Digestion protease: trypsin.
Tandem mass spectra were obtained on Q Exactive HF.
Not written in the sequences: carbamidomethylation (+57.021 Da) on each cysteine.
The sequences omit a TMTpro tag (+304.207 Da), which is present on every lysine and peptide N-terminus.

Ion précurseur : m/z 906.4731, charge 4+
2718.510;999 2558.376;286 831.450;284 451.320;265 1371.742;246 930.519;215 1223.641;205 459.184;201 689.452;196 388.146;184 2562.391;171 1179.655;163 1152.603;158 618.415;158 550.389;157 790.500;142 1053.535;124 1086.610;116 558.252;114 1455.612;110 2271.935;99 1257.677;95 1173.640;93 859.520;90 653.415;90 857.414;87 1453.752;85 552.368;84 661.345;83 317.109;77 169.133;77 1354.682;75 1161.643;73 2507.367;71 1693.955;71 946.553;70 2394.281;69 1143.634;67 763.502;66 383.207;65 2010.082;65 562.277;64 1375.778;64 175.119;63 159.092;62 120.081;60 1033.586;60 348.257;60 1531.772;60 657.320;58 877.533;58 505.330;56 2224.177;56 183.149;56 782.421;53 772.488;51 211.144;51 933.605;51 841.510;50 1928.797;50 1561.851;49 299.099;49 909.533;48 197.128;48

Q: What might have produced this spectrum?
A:
1. SILATSSSQPVWLTAMNCPTSGVVGLVNCLR [firm, 99%]

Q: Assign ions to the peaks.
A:
ion	m/z
immonium W	159.092
y1	175.119
internal PVW	383.207
b2	505.330
y4	562.277
b3	618.415
y5	661.345
b4	689.452
b5-H2O	772.488
b5	790.500
y7	831.450
b6-H2O	859.520
b6	877.533
y8	930.519
b7-H2O	946.553
b8-H2O	1033.586
y10	1086.610
b9-H2O	1161.643
y11	1173.640
b9	1179.655
y13	1371.742
b11	1375.778
y14	1531.772
b12	1561.851